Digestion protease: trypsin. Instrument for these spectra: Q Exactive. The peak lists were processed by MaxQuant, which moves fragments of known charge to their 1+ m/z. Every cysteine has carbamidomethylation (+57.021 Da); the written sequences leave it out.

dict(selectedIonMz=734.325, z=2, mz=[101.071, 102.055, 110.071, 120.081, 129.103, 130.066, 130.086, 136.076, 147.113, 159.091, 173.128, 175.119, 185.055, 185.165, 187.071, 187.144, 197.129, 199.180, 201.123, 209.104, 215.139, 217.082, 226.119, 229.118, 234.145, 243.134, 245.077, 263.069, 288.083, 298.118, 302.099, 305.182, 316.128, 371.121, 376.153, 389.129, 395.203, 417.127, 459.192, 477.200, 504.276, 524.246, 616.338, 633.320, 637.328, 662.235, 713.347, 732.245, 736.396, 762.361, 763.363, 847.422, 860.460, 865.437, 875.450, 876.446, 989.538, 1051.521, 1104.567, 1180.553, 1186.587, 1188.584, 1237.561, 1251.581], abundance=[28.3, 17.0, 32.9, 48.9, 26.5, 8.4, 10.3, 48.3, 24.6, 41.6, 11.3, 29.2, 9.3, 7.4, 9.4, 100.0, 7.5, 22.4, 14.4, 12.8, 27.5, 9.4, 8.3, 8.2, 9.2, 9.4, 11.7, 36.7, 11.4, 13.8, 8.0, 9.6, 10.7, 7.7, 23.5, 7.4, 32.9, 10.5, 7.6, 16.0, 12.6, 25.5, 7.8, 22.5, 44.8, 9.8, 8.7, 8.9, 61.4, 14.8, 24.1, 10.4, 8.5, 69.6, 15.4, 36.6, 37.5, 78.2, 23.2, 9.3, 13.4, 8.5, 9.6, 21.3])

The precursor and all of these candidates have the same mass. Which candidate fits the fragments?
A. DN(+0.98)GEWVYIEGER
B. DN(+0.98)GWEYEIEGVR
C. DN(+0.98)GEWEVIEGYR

Candidate C, DN(+0.98)GEWEVIEGYR. In terms of matched b and y ions, the counts are 7 for A, 5 for B and 11 for C.

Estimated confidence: firm, 98%
Fragment assignments:
102.055: immonium E
136.076: immonium Y
159.091: immonium W
175.119: y1
288.083: b3
302.099: internal N(+0.98)GE
389.129: a4
395.203: y3
417.127: b4
524.246: y4
637.328: y5
732.245: b6
736.396: y6
847.422: y7-H2O
865.437: y7
1051.521: y8
1180.553: y9